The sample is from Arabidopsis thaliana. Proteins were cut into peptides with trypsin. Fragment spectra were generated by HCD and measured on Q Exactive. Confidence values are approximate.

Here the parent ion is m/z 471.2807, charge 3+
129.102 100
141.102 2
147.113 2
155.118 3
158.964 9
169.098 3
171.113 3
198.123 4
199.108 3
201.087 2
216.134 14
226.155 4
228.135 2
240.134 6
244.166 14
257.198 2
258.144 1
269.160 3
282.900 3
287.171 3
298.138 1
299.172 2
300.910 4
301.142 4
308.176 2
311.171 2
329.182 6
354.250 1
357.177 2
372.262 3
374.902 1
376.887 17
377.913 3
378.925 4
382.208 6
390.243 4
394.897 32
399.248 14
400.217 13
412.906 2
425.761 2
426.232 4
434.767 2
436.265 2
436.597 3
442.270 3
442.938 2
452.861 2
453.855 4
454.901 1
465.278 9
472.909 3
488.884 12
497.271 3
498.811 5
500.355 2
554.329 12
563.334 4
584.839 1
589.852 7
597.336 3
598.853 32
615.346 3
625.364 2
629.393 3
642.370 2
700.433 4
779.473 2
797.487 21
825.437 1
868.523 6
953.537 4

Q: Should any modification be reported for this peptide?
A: No, none.

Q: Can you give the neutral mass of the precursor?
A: 1410.820 Da. Working: subtract the proton mass 1.00728 from the m/z, then multiply by 3.

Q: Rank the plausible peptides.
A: SKAEKAPAEKKPK
Match probability: 0.99
Other possibilities: none found

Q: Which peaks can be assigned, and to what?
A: 129.10: y1-H2O, 147.11: y1, 198.12: b2-H2O, 199.11: b2-NH3, 216.13: b2, 226.16: y2-H2O, 240.13: internal APA, 244.17: y2, 269.16: b3-H2O, 287.17: b3, 298.14: internal PAE, 299.17: b6-H2O++, 308.18: b6++, 311.17: internal KAE-H2O, 329.18: internal KAE, 354.25: y3-H2O, 372.26: y3, 390.24: y7-H2O++, 399.25: y7++, 400.22: internal AEKA, 425.76: y8-H2O++, 426.23: internal EKAP, 434.77: y8++, 442.27: y12+++, 465.28: precursor-H2O+++, 498.81: y9++, 500.36: y4, 554.33: y10-H2O++, 563.33: y10++, 584.84: b11++, 589.85: y11-H2O++, 597.34: b6-H2O, 598.85: y11++, 615.35: b6, 629.39: y5, 700.43: y6, 779.47: y7-H2O, 797.49: y7, 868.52: y8